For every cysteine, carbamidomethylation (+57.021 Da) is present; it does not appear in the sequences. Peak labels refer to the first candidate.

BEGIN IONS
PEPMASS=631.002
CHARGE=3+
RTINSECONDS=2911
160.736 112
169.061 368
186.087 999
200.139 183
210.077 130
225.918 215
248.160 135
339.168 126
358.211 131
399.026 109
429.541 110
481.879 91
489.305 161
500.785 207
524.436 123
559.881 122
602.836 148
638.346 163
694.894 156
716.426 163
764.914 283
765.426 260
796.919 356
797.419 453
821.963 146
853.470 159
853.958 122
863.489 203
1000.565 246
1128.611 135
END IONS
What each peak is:
mz,ion
248.16,y2+
489.31,y4+
716.43,y6+
863.49,y7+
1000.57,y8+
500.79,y8++
1128.61,y9+
638.35,y10++
694.89,y11++
796.92,y13++
853.47,y14++
186.09,b2+
358.21,y3-H2O+
764.91,y13-CH4SO++
169.06,b2-NH3+
339.17,b4-NH3+
797.42,y13++ 13C
Candidates:
#1 ANIGM[+15.9949]IFQHFNLLQTK (99%)
Elemental formula: C86H135N23O23S; Share of listed intensity explained: 70%; Backbone bonds with an ion: 10 of 15; Order not shown by the fragments: A1-N2, G4-M5, N11-L12, L13-Q14, T15-K16

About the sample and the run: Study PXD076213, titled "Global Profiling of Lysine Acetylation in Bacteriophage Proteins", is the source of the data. Cleavage enzyme: trypsin. MS instrument: Q Exactive HF | fragmentation: HCD.